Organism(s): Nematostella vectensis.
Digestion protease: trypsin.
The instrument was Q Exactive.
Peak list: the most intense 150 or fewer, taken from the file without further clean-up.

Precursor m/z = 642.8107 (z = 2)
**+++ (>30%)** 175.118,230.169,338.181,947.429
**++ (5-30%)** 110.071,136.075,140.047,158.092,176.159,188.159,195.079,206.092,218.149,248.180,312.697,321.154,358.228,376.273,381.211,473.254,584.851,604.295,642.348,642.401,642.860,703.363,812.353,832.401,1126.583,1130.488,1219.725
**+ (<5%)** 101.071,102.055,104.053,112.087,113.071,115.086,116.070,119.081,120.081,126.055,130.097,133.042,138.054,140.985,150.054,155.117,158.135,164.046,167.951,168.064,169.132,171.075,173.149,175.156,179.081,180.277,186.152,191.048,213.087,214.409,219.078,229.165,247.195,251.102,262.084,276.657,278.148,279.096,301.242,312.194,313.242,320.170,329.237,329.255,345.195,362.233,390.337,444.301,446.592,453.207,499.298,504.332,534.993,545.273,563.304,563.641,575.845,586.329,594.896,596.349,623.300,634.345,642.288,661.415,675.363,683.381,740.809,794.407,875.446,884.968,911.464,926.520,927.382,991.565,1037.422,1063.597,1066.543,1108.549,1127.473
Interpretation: (tmt)-QDMVEDYR
Certainty: near certain, 99%
Molecular formula: C51[13C]4H86N13[15N]O19S | Monoisotopic mass: 1283.6019 Da | Precursor error: +3.9 ppm | Intensity explained: 52% | Bonds covered: 7 of 7 | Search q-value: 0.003 | Protein match: Keratin, type II cytoskeletal 1 (KRT1, P04264) | Organism: Homo sapiens | Neutral mass: 1283.607 Da | Residues whose order the peaks leave open: none
Interpreted peaks:
y1	175.118
y2	338.181
y3	453.207
y6	812.353
y7	927.382
b1	358.228
b2	473.254
b3	604.295
b4	703.363
b5	832.401
b6	947.429
y1-NH3	158.092
y2-H2O	320.170
y2-NH3	321.154
a4	675.363
internal DY-CO	251.102
internal DY	279.096
immonium Q	101.071
immonium E	102.055
immonium M	104.053
immonium R-NH3	112.087
immonium Y	136.075
whole tag	230.169